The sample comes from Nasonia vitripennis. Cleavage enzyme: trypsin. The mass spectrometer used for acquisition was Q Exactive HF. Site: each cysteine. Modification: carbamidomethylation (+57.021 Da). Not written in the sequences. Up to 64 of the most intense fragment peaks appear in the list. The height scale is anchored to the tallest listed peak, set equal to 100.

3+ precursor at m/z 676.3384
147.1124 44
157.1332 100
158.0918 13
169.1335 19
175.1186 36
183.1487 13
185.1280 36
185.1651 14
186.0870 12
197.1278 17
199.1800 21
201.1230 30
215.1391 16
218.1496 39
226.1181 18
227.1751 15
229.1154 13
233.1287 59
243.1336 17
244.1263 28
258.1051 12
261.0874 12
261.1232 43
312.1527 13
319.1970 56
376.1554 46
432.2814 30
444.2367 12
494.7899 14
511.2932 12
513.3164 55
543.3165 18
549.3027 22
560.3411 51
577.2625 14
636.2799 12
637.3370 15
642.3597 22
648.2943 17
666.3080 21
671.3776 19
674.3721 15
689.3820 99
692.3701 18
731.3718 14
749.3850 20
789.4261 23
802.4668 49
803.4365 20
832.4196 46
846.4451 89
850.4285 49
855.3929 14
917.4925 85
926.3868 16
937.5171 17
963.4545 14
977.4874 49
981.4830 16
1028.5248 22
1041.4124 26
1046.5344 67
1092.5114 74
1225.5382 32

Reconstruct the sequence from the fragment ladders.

In neutral form, the 3+ precursor at m/z 676.3384 has a mass of 2025.993 Da.

y fragments, read from the C-terminus, starting with one water and one proton (19.018):
y1 147.1124: +128.0946 = K
y2 218.1496: +71.0372 = A
y3 319.1970: +101.0474 = T
y4 432.2814: +113.0844 = L/I
y5 560.3411: +128.0597 = Q
y6 689.3820: +129.0409 = E
y7 802.4668: +113.0848 = L/I
y8 917.4925: +115.0257 = D
y9 1046.5344: +129.0419 = E
From the last y ion up to MH+: 980.47 = residues not identified by this step

Reading from the N-terminal end, the b series starts at a proton (1.007):
b2 185.1280: +184.1207 = a gap consistent with A + L/I
b(n) 749.3850: +564.2570 = residues not identified by this step
b(n) 850.4285: +101.0435 = T
b(n) 1225.5382: +375.1097 = residues not identified by this step

Given the precursor mass, the b ion at 850.4285 and the y ion at 1046.5344 break bonds that are 131.05 apart: M

From these steps alone: {184.1207}{564.2570}TMEDLEQLTAK. L = Leu or Ile.

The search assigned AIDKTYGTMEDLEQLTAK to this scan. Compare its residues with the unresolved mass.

AI weighs 184.121, for the gap of 184.1207.
DKTYG weighs 564.254, for the gap of 564.2570.
Whole peptide: calculated 2025.993 Da, measured 2025.993.

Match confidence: very high, 99%
Interpreted peaks: y1 147.1124; y2 218.1496; y3 319.1970; y4 432.2814; y5 560.3411; y6 689.3820; y7 802.4668; y8 917.4925; y9 1046.5344; b2 185.1280; b7 749.3850; b8 850.4285; b11 1225.5382; y2-17 201.1230; y5-17 543.3165; y6-18 671.3776; y9-18 1028.5248; b7-18 731.3718; b8-18 832.4196; b9-18 963.4545; b10-18 1092.5114; a2 157.1332; int(LT-18) 197.1278; int(LT) 215.1391; int(LE) 243.1336